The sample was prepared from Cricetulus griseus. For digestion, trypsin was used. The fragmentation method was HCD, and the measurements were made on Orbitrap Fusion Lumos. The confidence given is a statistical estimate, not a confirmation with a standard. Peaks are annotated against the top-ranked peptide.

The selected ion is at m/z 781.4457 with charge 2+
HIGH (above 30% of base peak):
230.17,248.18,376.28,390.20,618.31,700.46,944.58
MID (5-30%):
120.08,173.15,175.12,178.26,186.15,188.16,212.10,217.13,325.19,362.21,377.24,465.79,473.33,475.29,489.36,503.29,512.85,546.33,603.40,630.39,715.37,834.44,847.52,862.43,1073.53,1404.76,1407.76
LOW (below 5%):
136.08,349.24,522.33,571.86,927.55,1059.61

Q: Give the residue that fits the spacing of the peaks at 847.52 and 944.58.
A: The two peaks differ by 97.06; this matches proline (P), residue mass 97.05.

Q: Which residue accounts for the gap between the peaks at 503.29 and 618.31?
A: The gap amounts to 115.02; the matching residue is aspartate (D) at residue mass 115.03.

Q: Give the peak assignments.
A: 376.28 -> y(1), 489.36 -> y(2), 603.40 -> y(3), 700.46 -> y(4), 847.52 -> y(5), 944.58 -> y(6), 1059.61 -> y(7), 390.20 -> b(1), 503.29 -> b(2), 618.31 -> b(3), 715.37 -> b(4), 862.43 -> b(5), 1073.53 -> b(7), 927.55 -> y(6)-17, 362.21 -> a(1), 475.29 -> a(2), 834.44 -> a(5), 212.10 -> internal-PN, 325.19 -> internal-PNL, 120.08 -> immonium F, 230.17 -> cleaved tag

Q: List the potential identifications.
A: (+229.16)-C(+57.02)LDPFPNLK(+229.16)
Confidence in the match: 99%

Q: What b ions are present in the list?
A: b1, b2, b3, b4, b5 and b7.